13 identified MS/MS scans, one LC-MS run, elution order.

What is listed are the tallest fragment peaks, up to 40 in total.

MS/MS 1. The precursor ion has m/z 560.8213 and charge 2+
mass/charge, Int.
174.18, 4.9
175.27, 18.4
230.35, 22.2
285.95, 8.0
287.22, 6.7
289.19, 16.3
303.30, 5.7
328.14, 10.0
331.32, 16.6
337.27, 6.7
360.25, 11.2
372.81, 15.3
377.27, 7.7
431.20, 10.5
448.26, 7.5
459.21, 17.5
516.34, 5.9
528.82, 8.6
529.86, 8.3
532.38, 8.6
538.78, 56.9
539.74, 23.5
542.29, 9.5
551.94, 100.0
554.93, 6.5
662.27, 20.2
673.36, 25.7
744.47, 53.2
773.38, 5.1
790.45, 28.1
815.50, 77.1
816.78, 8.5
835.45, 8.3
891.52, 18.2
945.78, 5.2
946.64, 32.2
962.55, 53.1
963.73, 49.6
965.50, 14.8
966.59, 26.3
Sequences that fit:
- (tmt)-TQTIAAMR: 99%
Monoisotopic mass: 1119.6273 Da
Peak labels: 175.27 y1; 377.27 y3; 448.26 y4; 662.27 y6; 790.45 y7; 331.32 b1; 459.21 b2; 673.36 b4; 744.47 b5; 815.50 b6; 946.64 b7; 289.19 y2-NH3; 360.25 y3-NH3; 773.38 y7-NH3; 542.29 b3-H2O; 303.30 a1; 532.38 a3; 431.20 a2 or y4-NH3; 551.94 p-H2O²⁺

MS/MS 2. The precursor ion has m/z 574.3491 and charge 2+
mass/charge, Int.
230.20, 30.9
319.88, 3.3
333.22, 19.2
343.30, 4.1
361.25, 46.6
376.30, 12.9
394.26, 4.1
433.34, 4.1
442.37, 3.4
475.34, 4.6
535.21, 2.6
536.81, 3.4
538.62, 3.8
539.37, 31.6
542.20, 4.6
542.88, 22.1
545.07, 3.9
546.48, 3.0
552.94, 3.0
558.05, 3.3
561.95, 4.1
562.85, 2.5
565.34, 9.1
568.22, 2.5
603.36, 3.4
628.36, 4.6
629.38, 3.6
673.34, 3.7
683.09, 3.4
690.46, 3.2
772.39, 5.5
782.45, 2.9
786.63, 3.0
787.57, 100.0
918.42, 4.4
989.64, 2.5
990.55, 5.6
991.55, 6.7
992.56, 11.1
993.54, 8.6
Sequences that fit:
- (tmt)-MPSGAVK(tmt): 99%
Monoisotopic mass: 1146.6837 Da
Peak labels: 376.30 y1; 475.34 y2; 546.48 y3; 603.36 y4; 690.46 y5; 787.57 y6; 394.26 y6²⁺; 361.25 b1; 673.34 b5; 772.39 b6; 333.22 a1; 565.34 p-H2O²⁺

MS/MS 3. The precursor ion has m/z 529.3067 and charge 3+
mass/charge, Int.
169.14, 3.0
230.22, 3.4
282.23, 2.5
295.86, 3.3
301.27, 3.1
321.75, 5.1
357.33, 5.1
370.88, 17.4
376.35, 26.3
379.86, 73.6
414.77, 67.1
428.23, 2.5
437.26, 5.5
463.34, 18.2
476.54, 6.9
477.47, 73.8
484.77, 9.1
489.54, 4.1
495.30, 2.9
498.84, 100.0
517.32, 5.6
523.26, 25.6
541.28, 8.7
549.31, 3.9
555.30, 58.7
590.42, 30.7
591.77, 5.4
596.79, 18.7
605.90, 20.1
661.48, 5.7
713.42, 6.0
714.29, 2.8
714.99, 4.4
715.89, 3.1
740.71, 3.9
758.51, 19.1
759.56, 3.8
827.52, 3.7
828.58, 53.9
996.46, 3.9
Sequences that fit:
- (tmt)-HQFADPALTK(tmt): 99%
Monoisotopic mass: 1584.9030 Da
Peak labels: 376.35 y1; 477.47 y2; 590.42 y3; 295.86 y3²⁺; 661.48 y4; 758.51 y5; 379.86 y5²⁺; 437.26 y6²⁺; 495.30 b2; 321.75 b3²⁺; 713.42 b4; 357.33 b4²⁺; 828.58 b5; 414.77 b5²⁺; 463.34 b6²⁺; 996.46 b7; 498.84 b7²⁺; 555.30 b8²⁺; 605.90 b9²⁺; 370.88 y5-H2O²⁺; 596.79 b9-H2O²⁺; 523.26 p-H2O³⁺; 714.29 b4 M+1; 759.56 y5 M+1

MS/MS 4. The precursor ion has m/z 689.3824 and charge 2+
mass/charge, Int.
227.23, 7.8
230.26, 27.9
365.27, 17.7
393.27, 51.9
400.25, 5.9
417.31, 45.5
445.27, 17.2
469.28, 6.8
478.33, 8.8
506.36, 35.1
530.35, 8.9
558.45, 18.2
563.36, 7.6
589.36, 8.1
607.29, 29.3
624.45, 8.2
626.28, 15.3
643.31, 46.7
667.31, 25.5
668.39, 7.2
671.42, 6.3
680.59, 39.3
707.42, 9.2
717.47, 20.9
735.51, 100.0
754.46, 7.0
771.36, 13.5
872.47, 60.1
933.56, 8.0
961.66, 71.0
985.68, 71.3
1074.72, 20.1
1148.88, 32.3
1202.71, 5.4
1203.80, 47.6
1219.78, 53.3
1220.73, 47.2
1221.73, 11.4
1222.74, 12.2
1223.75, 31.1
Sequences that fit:
- (tmt)-YLTQPELER: 99%
Monoisotopic mass: 1376.7503 Da
Peak labels: 417.31 y3; 643.31 y5; 771.36 y6; 872.47 y7; 985.68 y8; 393.27 b1; 506.36 b2; 607.29 b3; 735.51 b4; 961.66 b6; 1074.72 b7; 1203.80 b8; 400.25 y3-NH3; 626.28 y5-NH3; 754.46 y6-NH3; 589.36 b3-H2O; 717.47 b4-H2O; 365.27 a1; 478.33 a2; 707.42 a4; 933.56 a6; 680.59 p-H2O²⁺

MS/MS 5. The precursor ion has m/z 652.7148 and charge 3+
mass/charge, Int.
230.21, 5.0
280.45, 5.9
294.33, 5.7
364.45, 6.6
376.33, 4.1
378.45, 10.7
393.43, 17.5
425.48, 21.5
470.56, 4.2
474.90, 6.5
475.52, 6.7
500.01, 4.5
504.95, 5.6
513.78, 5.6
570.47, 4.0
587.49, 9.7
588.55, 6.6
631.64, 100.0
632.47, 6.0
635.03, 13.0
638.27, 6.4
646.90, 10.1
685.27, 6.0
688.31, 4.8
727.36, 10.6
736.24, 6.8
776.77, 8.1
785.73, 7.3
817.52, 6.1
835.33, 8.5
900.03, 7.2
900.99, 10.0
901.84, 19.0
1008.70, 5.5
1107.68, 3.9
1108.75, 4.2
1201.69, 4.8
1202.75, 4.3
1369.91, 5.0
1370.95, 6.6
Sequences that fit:
- (tmt)-K(tmt)M(ox)DVPYC(cam)IVK(tmt): 99%
Monoisotopic mass: 1955.1193 Da
Peak labels: 376.33 y1; 475.52 y2; 1008.70 y6; 504.95 y6²⁺; 1107.68 y7; 1369.91 y9; 587.49 b1; 294.33 b1²⁺; 425.48 b3²⁺; 474.90 b4²⁺; 570.47 y3-H2O; 646.90 p-H2O³⁺

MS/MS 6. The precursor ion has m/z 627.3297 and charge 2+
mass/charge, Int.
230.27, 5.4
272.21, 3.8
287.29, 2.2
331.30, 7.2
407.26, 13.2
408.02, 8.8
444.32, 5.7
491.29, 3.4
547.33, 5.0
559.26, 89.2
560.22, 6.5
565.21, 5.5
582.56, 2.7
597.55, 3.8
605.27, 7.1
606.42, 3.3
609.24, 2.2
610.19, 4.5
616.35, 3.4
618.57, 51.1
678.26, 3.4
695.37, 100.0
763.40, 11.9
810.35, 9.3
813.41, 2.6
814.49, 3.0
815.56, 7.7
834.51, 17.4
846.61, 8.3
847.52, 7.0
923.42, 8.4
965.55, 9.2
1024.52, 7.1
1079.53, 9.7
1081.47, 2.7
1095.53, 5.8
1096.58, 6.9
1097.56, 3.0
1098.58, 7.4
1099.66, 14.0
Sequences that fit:
- (tmt)-TIDGFAMNR: 99%
Monoisotopic mass: 1252.6437 Da
Peak labels: 491.29 y4; 695.37 y6; 810.35 y7; 923.42 y8; 331.30 b1; 444.32 b2; 559.26 b3; 616.35 b4; 763.40 b5; 834.51 b6; 965.55 b7; 1079.53 b8; 272.21 y2-NH3; 678.26 y6-NH3; 618.57 p-H2O²⁺; 560.22 b3 M+1

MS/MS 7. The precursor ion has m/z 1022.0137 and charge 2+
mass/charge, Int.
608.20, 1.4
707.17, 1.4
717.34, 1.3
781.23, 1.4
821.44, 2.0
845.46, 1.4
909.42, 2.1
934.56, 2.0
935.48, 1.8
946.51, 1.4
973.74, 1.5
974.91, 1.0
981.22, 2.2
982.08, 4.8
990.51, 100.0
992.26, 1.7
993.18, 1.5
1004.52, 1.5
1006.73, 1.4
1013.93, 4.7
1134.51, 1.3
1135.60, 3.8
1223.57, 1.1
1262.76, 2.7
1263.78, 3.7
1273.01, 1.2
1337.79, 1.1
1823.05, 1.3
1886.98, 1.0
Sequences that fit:
- (tmt)-YTNVNLAEQPFM(ox)SQR: 90%
Monoisotopic mass: 2042.0094 Da
Peak labels: 909.42 y7; 1134.51 b8; 1262.76 b9; 1013.93 p-NH3²⁺

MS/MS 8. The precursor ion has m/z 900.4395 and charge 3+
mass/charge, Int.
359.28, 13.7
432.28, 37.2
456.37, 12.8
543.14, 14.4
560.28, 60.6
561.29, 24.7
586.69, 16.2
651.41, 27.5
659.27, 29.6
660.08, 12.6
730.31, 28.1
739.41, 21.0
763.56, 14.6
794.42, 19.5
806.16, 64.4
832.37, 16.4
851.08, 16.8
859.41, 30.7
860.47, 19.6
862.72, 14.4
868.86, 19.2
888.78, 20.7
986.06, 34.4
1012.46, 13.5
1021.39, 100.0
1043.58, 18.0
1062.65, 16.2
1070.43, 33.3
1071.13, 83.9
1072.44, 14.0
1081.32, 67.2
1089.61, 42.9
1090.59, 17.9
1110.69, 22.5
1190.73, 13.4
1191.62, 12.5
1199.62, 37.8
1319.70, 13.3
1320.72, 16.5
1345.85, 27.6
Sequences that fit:
- (tmt)-IDFNLEQTEQYTEEAVQEQR: 90%
Monoisotopic mass: 2698.2925 Da
Peak labels: 432.28 y3; 560.28 y4; 659.27 y5; 730.31 y6; 859.41 y7; 832.37 b5; 1190.73 b8; 1319.70 b9; 1021.39 b15²⁺; 1070.43 b16²⁺; 806.16 y13²⁺ or b11²⁺; 1072.44 y9-NH3 or b7-NH3; 1089.61 y9 or b7; 561.29 y4 M+1; 660.08 y5 M+1; 860.47 y7 M+1; 1191.62 b8 M+1

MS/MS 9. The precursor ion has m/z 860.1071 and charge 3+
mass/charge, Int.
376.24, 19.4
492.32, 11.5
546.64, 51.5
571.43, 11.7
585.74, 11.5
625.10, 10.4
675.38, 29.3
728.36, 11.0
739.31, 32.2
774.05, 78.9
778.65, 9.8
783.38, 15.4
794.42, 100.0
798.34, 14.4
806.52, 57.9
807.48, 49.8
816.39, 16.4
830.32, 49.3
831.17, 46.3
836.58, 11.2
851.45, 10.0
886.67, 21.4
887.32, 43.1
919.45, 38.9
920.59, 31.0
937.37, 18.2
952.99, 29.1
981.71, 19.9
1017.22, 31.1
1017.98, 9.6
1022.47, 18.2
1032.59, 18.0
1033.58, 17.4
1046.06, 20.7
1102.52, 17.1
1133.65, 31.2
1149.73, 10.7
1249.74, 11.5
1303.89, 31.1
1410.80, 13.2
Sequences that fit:
- (tmt)-FDSEQADNIC(cam)HLIMEGIK(tmt): 99%
Monoisotopic mass: 2577.2973 Da
Peak labels: 376.24 y1; 675.38 y4; 806.52 y5; 919.45 y6; 1032.59 y7; 836.58 y12²⁺; 492.32 b2; 1022.47 b7; 625.10 b9²⁺; 774.05 b11²⁺; 830.32 b12²⁺; 887.32 b13²⁺; 1017.22 b15²⁺

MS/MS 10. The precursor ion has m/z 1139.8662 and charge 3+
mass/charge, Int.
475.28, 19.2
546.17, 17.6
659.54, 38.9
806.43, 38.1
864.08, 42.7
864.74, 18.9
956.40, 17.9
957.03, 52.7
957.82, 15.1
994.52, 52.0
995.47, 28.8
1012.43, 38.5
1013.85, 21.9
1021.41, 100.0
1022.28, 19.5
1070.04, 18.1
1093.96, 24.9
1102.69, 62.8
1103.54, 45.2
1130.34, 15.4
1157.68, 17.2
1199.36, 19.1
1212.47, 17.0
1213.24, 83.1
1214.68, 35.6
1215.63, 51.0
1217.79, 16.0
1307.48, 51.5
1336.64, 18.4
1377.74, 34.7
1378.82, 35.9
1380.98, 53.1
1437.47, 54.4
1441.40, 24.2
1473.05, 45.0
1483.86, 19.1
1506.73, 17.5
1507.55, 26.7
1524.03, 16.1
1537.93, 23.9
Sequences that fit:
- (tmt)-DGHGPAWANSLFEDNAEYGYGMFLATAQR: 90%
Monoisotopic mass: 3416.5723 Da
Peak labels: 475.28 y4; 659.54 y6; 806.43 y7; 994.52 y9; 1157.68 y10; 1214.68 y11; 1377.74 y12; 1506.73 y13; 1199.36 y21²⁺; 864.08 b14²⁺; 956.40 b16²⁺; 1102.69 b18²⁺; 1212.47 b20²⁺; 1021.41 b17²⁺ or b8; 1093.96 b18-H2O²⁺ or b18-NH3²⁺; 995.47 y9 M+1; 1378.82 y12 M+1

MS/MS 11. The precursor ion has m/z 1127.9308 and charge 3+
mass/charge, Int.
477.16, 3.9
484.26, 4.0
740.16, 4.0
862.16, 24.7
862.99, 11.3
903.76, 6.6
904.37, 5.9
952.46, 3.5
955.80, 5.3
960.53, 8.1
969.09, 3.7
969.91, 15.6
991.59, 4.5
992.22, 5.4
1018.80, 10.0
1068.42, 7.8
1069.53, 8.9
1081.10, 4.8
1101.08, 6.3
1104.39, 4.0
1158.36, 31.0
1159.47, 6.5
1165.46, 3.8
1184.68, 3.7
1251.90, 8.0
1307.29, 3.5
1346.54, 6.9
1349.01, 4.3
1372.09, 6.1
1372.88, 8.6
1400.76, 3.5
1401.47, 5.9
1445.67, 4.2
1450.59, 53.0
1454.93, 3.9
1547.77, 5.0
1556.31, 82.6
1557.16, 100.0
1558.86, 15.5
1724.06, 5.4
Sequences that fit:
- (tmt)-VELRPENVQSILDTLVYDGEIEGVPDPR: 90%
Monoisotopic mass: 3380.7667 Da
Peak labels: 484.26 y4; 1068.42 y10; 1346.54 y12; 1445.67 y13; 1558.86 y14; 1158.36 y21²⁺; 477.16 b6²⁺; 862.16 b13²⁺; 969.09 b15²⁺; 1307.29 b21²⁺; 1556.31 b26²⁺; 1165.46 y11-H2O; 960.53 b15-NH3²⁺ or b15-H2O²⁺; 969.91 y26-NH3³⁺ or y26-H2O³⁺; 1018.80 b16²⁺ or y27³⁺

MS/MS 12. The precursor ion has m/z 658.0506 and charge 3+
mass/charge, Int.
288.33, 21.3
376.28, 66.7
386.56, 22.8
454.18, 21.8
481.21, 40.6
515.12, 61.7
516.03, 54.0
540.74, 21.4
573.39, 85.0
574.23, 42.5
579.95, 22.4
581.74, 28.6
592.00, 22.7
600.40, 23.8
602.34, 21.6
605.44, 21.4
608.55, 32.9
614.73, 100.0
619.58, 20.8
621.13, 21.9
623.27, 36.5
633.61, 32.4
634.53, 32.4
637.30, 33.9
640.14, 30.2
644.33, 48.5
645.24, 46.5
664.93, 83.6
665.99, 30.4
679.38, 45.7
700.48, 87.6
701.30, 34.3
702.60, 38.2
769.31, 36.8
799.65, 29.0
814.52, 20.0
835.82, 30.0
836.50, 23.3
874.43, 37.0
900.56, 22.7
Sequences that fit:
- (tmt)-TLVLLMEEGIAGDLLR: 90%
Monoisotopic mass: 1971.1277 Da
Peak labels: 288.33 y2; 573.39 y5; 644.33 y6; 814.52 y8; 602.34 y11²⁺; 769.31 b5; 900.56 b6; 579.95 b8²⁺; 608.55 b9²⁺; 664.93 b10²⁺; 700.48 b11²⁺; 574.23 y5 M+1

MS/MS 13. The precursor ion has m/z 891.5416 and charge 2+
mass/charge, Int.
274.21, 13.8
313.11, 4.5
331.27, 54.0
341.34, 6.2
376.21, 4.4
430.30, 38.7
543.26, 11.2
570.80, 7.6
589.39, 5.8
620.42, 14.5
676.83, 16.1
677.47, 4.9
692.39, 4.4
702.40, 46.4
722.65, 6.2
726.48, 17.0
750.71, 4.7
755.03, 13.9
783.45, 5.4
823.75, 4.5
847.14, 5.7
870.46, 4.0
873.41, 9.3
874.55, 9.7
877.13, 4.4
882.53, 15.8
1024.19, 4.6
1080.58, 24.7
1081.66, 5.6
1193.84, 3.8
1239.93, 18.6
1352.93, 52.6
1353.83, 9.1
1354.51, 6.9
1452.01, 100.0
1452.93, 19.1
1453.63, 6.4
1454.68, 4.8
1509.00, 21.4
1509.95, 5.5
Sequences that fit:
- (tmt)-LVFIPINNVIVGPSA: 99%
Monoisotopic mass: 1781.0654 Da
Peak labels: 274.21 y3; 331.27 y4; 430.30 y5; 543.26 y6; 870.46 y9; 1080.58 y11; 1193.84 y12; 589.39 b3; 702.40 b4; 1239.93 b9; 1352.93 b10; 1452.01 b11; 1509.00 b12; 313.11 y4-H2O; 882.53 p-H2O²⁺; 1081.66 y11 M+1; 1353.83 b10 M+1; 1452.93 b11 M+1; 1509.95 b12 M+1

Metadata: The sample derives from Paratrimastix pyriformis. Sample conditions: material: cells; tmt channels: differential centrifugation subcellular fractions (LOPIT). Digestion of the proteins employed trypsin. Tandem mass spectra were obtained on Orbitrap Fusion by means of CID fragmentation. Fragments were measured at unit resolution, so match them within 0.5 m/z.